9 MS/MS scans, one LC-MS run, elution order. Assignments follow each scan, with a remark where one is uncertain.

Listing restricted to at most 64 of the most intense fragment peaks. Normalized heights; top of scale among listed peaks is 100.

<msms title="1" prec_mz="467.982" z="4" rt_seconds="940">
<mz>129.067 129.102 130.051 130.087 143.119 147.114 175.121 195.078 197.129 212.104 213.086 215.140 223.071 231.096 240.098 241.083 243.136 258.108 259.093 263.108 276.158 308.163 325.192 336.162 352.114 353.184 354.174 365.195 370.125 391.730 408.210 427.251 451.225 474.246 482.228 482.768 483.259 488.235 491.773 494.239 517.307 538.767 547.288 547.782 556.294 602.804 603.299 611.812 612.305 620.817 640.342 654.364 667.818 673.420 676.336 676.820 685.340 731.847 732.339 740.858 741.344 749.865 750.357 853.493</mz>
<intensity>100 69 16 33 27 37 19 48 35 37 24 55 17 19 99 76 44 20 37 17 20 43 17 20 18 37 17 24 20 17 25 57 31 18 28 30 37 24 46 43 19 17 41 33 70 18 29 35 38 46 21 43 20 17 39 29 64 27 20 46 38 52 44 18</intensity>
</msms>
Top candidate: EQLEEEEEAK[Methyl]HNLEK 60%; EQLEEEEEAKHNLE[Methyl]K 20%
Precursor neutral mass: 1867.899 Da
Peak identities (first sequence): 147.11 [y(1)]; 276.16 [y(2)]; 640.34 [y(5)]; 391.73 [y(6)++]; 853.49 [y(7)]; 427.25 [y(7)++]; 491.77 [y(8)++]; 556.29 [y(9)++]; 620.82 [y(10)++]; 685.34 [y(11)++]; 749.87 [y(12)++]; 258.11 [b(2)]; 129.10 [y(1)-H2O]; 130.09 [y(1)-NH3]; 243.14 [y(4)-H2O++]; 482.77 [y(8)-H2O++]; 483.26 [y(8)-NH3++]; 547.29 [y(9)-H2O++]; 547.78 [y(9)-NH3++]; 611.81 [y(10)-H2O++]; 612.31 [y(10)-NH3++]; 676.34 [y(11)-H2O++]; 676.82 [y(11)-NH3++]; 740.86 [y(12)-H2O++]; 741.34 [y(12)-NH3++]; 240.10 [b(2)-H2O]; 241.08 [b(2)-NH3]; 353.18 [b(3)-H2O]; 354.17 [b(3)-NH3]; 482.23 [b(4)-H2O]; 259.09 [int. EE]; 365.20 [int. HNL]; 494.24 [int. HNLE]

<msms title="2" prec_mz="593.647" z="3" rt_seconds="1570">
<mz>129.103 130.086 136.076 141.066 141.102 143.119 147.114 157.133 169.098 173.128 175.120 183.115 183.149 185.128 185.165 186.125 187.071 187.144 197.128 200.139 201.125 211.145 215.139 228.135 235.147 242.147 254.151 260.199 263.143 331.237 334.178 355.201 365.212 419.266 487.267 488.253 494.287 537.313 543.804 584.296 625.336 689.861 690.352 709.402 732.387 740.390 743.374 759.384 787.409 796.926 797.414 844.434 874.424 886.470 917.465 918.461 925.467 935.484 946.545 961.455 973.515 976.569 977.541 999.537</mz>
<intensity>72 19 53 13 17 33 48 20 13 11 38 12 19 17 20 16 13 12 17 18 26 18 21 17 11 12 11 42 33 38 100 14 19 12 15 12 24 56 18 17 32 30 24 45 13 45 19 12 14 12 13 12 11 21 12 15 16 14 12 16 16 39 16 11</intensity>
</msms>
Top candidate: ADLTEYLSTHYK[Methyl]APR 80%
Precursor neutral mass: 1777.919 Da
Peak identities: 175.12 [y(1)]; 973.52 [y(8)]; 487.27 [y(8)++]; 543.80 [y(9)++]; 625.34 [y(10)++]; 689.86 [y(11)++]; 740.39 [y(12)++]; 796.93 [y(13)++]; 187.07 [b(2)]; 136.08 [immonium Y]

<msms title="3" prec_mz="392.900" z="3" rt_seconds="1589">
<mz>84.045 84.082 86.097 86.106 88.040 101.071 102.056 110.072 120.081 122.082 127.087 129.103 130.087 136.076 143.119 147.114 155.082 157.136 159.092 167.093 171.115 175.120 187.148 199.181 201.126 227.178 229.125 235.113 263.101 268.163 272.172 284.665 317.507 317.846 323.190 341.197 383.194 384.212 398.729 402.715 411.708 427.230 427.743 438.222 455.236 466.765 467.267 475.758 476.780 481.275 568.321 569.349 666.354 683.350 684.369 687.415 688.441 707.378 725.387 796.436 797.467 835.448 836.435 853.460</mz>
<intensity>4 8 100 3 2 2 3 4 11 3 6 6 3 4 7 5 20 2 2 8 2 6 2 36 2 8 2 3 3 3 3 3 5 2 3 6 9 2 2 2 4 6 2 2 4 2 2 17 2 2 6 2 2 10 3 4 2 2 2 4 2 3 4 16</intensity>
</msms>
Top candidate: LLPGLDLNH[Carbamidomethyl]K 90%
Precursor neutral mass: 1175.678 Da
Peak identities: 147.11 [y(1)]; 341.20 [y(2)]; 455.24 [y(3)]; 568.32 [y(4)]; 284.67 [y(4)++]; 683.35 [y(5)]; 796.44 [y(6)]; 853.46 [y(7)]; 427.23 [y(7)++]; 475.76 [y(8)++]; 317.51 [y(8)+++]; 227.18 [b(2)]; 129.10 [y(1)-H2O]; 130.09 [y(1)-NH3]; 835.45 [y(7)-H2O]; 836.44 [y(7)-NH3]; 199.18 [a(2)]; 127.09 [int. PG-CO]; 143.12 [int. GL-CO]; 155.08 [int. PG]; 171.12 [int. GL]; 383.19 [int. PGLD]; 84.08 [immonium K-NH3]; 86.10 [immonium L/I]; 88.04 [immonium D]; 110.07 [immonium H]

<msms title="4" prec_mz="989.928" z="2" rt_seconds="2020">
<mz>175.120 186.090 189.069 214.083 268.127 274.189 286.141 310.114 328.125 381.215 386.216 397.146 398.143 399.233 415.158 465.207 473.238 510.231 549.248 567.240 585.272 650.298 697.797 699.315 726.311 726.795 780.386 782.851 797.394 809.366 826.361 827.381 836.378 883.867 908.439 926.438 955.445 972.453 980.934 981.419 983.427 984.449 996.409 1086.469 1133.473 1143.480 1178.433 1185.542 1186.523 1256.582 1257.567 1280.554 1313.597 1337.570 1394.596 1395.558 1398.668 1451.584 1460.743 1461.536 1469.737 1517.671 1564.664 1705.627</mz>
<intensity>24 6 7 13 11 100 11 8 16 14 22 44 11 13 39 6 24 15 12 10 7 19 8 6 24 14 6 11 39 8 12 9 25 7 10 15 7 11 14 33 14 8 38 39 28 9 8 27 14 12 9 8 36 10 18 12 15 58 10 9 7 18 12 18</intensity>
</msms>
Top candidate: [Formyl]-NANSLGGGFHC[Carbamidomethyl]WTC[Carbamidomethyl]DVR 90%
Precursor neutral mass: 1977.841 Da
Peak identities: 175.12 [y(1)]; 274.19 [y(2)]; 549.25 [y(4)]; 650.30 [y(5)]; 836.38 [y(6)]; 996.41 [y(7)]; 1133.47 [y(8)]; 567.24 [y(8)++]; 1280.55 [y(9)]; 1337.57 [y(10)]; 1394.60 [y(11)]; 697.80 [y(11)++]; 1451.58 [y(12)]; 726.31 [y(12)++]; 1564.66 [y(13)]; 782.85 [y(13)++]; 826.36 [y(14)++]; 214.08 [b(2)]; 328.13 [b(3)]; 415.16 [b(4)]; 585.27 [b(6)]; 699.32 [b(8)]; 983.43 [b(10)]; 1143.48 [b(11)]; 1705.63 [b(15)]; 310.11 [b(3)-H2O]; 397.15 [b(4)-H2O]; 510.23 [b(5)-H2O]; 186.09 [a(2)]; 955.45 [a(10)]; 980.93 [precursor-H2O++]; 981.42 [precursor-NH3++]

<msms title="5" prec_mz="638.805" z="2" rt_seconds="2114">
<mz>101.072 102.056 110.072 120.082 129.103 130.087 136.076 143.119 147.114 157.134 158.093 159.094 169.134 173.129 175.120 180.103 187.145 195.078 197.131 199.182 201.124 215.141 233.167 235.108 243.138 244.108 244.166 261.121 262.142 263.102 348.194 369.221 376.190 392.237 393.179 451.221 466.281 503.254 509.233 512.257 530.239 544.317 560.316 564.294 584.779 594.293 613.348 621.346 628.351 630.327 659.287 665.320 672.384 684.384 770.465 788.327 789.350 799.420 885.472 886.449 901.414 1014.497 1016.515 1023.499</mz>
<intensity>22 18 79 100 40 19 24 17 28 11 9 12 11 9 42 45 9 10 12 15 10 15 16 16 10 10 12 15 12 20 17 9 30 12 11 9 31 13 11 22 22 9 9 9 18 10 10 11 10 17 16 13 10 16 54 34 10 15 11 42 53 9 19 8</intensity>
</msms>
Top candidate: [Formyl]-SFILEEHMDK 80%; S[Formyl]FILEEHMDK 5%
Precursor neutral mass: 1275.595 Da
Peak identities (first sequence): 147.11 [y(1)]; 262.14 [y(2)]; 393.18 [y(3)]; 530.24 [y(4)]; 659.29 [y(5)]; 788.33 [y(6)]; 901.41 [y(7)]; 1014.50 [y(8)]; 263.10 [b(2)]; 376.19 [b(3)]; 129.10 [y(1)-H2O]; 130.09 [y(1)-NH3]; 235.11 [a(2)]; 348.19 [a(3)]; 102.06 [immonium E]; 110.07 [immonium H]; 120.08 [immonium F]

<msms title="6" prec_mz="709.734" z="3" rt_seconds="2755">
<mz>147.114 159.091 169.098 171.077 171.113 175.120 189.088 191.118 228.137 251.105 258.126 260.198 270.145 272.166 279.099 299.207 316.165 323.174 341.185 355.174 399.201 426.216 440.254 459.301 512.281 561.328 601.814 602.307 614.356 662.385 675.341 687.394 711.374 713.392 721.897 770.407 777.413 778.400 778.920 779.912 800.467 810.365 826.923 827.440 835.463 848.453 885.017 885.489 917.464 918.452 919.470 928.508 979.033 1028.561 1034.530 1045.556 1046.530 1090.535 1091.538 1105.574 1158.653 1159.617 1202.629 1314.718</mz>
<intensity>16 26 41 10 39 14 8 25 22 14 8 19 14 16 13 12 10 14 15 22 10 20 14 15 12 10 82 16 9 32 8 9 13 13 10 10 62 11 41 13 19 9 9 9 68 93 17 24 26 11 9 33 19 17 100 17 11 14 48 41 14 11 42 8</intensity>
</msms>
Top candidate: GLTSVINQK[Formyl]LKDDEVAQLK 90%
Precursor neutral mass: 2126.180 Da
Peak identities: 147.11 [y(1)]; 260.20 [y(2)]; 459.30 [y(4)]; 687.39 [y(6)]; 917.46 [y(8)]; 1045.56 [y(9)]; 1158.65 [y(10)]; 1314.72 [y(11)]; 721.90 [y(12)++]; 778.92 [y(13)++]; 835.46 [y(14)++]; 928.51 [y(16)++]; 979.03 [y(17)++]; 171.11 [b(2)]; 272.17 [b(3)]; 713.39 [y(12)-NH3++]; 770.41 [y(13)-NH3++]; 341.19 [b(4)-H2O]; 440.25 [b(5)-H2O]; 399.20 [int. NQK[Formyl]]; 512.28 [int. INQK[Formyl]]

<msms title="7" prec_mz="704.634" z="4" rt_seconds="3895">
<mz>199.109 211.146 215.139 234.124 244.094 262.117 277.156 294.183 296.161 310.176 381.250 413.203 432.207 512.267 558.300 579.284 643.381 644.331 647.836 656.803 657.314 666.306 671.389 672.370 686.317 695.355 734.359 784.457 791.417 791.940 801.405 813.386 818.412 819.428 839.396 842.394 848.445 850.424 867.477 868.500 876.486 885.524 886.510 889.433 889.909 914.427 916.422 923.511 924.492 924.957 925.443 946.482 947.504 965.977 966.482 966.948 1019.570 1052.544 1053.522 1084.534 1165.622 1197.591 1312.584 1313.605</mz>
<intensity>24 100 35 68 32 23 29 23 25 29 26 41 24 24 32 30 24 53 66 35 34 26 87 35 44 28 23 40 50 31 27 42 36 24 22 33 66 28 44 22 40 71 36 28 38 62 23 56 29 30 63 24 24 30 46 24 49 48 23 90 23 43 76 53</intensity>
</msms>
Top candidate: K[Methyl]AGWTIITPPTPIIPDDHPLWMSSK 35%
Precursor neutral mass: 2814.507 Da
Peak identities: 848.45 [y(7)]; 1312.58 [y(11)]; 656.80 [y(11)++]; 818.41 [y(14)++]; 965.98 [y(17)++]; 644.33 [y(17)+++]; 558.30 [b(5)]; 671.39 [b(6)]; 784.46 [b(7)]; 885.52 [b(8)]; 734.36 [y(6)-NH3]; 868.50 [b(8)-NH3]; 296.16 [int. TPP]; 966.48 [y(17)++ iso1]

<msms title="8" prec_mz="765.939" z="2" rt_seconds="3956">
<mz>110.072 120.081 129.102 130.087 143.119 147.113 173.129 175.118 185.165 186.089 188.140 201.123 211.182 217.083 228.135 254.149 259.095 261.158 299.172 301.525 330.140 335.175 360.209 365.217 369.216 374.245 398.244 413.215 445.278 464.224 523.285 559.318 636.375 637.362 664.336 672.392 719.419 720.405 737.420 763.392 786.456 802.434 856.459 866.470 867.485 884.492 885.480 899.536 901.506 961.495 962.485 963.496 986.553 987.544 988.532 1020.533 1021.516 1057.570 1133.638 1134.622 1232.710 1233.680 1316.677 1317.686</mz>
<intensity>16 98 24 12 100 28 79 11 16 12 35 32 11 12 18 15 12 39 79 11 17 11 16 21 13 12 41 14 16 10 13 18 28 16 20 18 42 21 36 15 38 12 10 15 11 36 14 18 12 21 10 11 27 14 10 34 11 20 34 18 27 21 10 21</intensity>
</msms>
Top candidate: [Carbamidomethyl]-IQVLGSLVSLEMGK 75%
Precursor neutral mass: 1529.863 Da
Peak identities: 147.11 [y(1)]; 335.18 [y(3)]; 464.22 [y(4)]; 664.34 [y(6)]; 763.39 [y(7)]; 1020.53 [y(10)]; 1133.64 [y(11)]; 1232.71 [y(12)]; 299.17 [b(2)]; 398.24 [b(3)]; 129.10 [y(1)-H2O]; 130.09 [y(1)-NH3]; 637.36 [b(6)-H2O]; 143.12 [a(1)]

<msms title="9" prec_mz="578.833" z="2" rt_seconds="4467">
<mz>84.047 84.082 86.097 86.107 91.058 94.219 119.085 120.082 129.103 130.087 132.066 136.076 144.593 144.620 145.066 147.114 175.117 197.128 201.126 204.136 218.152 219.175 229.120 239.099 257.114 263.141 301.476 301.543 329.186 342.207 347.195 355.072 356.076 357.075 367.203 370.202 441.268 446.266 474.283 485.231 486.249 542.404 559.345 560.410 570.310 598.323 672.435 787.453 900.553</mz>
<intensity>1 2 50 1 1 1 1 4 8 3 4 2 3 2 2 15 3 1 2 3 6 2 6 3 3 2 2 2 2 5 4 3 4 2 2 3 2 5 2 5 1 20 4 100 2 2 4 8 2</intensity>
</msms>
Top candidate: [Formyl]-DLLDLLVEAK 90%
Precursor neutral mass: 1155.651 Da
Peak identities: 147.11 [y(1)]; 218.15 [y(2)]; 347.20 [y(3)]; 446.27 [y(4)]; 559.35 [y(5)]; 672.44 [y(6)]; 787.45 [y(7)]; 900.55 [y(8)]; 257.11 [b(2)]; 370.20 [b(3)]; 485.23 [b(4)]; 598.32 [b(5)]; 129.10 [y(1)-H2O]; 130.09 [y(1)-NH3]; 201.13 [y(2)-NH3]; 329.19 [y(3)-H2O]; 239.10 [b(2)-H2O]; 229.12 [a(2)]; 342.21 [a(3)]; 570.31 [precursor-NH3++]; 84.08 [immonium K-NH3]; 86.10 [immonium L/I]

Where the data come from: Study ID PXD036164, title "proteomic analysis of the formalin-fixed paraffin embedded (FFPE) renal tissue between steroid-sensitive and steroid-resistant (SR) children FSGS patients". Source species: Homo sapiens. The proteins were cleaved with trypsin. Recorded with HCD fragmentation (instrument: Q Exactive HF).